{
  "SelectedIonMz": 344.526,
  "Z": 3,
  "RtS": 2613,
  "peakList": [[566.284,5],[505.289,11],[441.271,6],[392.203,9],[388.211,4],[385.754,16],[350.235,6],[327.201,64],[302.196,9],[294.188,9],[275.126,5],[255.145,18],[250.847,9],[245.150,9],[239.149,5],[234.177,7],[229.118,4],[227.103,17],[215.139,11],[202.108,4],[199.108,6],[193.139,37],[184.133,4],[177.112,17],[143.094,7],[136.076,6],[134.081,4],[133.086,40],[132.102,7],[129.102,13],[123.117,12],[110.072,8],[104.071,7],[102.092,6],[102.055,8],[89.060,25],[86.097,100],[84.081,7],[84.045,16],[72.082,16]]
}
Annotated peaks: y2 +HV (255.145); y3 +H (392.203); y4 +I (505.289); a2 (215.139); internal-IHH (388.211); immonium V (72.082); immonium E-H2O (84.045); immonium L/I (86.097); immonium E (102.055); immonium H (110.072)
Shortlist:
  LENGIIHHV (prob. 0.90)
Modified residues: none; Elemental formula: C46H74N14O13; Monoisotopic mass: 1030.5560 Da; Explained intensity: 35%; Cleavages seen: 3 of 8; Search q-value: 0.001; Precursor neutral mass: 1030.556 Da

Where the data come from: The analysed material came from Homo sapiens. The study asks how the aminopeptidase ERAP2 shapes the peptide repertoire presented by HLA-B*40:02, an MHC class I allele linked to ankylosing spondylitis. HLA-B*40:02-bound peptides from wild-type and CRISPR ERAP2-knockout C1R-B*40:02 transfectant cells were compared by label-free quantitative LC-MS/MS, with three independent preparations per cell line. Keep in mind that nobody digested this sample with a protease before measuring it. Setup: Q Exactive, HCD.